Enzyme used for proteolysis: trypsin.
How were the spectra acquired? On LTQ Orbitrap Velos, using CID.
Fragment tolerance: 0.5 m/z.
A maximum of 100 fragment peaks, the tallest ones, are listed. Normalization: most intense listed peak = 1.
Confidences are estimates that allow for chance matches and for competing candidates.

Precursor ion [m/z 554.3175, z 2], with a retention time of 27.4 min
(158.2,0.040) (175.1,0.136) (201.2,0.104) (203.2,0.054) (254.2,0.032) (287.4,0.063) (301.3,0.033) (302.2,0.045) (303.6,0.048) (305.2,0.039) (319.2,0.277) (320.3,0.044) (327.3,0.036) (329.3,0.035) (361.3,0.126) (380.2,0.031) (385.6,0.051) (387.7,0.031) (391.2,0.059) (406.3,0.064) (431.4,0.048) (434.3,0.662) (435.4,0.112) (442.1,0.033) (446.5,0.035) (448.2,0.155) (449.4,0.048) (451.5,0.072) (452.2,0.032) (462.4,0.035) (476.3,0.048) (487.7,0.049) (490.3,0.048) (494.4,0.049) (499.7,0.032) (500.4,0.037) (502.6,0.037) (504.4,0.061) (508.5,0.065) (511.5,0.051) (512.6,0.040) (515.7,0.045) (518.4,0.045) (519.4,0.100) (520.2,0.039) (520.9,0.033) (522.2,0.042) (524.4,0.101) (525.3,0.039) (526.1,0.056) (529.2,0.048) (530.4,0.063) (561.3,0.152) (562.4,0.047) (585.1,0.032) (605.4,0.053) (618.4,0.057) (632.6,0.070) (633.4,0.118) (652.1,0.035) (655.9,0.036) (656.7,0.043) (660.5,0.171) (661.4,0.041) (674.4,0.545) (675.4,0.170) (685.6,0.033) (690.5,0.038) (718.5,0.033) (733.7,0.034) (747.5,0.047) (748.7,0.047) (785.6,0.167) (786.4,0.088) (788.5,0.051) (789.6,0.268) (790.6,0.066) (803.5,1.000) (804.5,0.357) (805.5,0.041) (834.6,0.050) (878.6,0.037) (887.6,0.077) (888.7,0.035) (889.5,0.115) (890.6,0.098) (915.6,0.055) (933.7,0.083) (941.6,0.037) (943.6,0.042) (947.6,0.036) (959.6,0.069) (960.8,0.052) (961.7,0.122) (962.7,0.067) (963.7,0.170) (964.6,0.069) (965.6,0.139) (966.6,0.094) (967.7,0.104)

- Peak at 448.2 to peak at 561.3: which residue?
  The difference is 113.1, which corresponds to leucine or isoleucine (L/I), residue mass 113.1.

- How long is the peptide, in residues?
  Residue count: 7.

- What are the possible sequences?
  (itraq8)-ELIEGSR
Reliability: 95%

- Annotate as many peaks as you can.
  {"434.3": "b1", "674.4": "y6", "319.2": "y3", "789.6": "b4", "660.5": "b3", "675.4": "y6+i", "448.2": "y4", "561.3": "y5", "175.1": "y1", "435.4": "b1+i", "519.4": "a2", "933.7": "b6", "790.6": "b4+i", "406.3": "a1", "915.6": "b6-H2O", "449.4": "y4+i", "562.4": "y5+i", "661.4": "b3+i"}

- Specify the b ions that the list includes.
  b1, b3, b4 and b6.

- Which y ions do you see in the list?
  y1, y3, y4, y5 and y6.

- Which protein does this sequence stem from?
  Dystonin (Dst, A0A8I5ZQD4, Rattus norvegicus), residues 6973 to 6979 (shared; other genes: 1).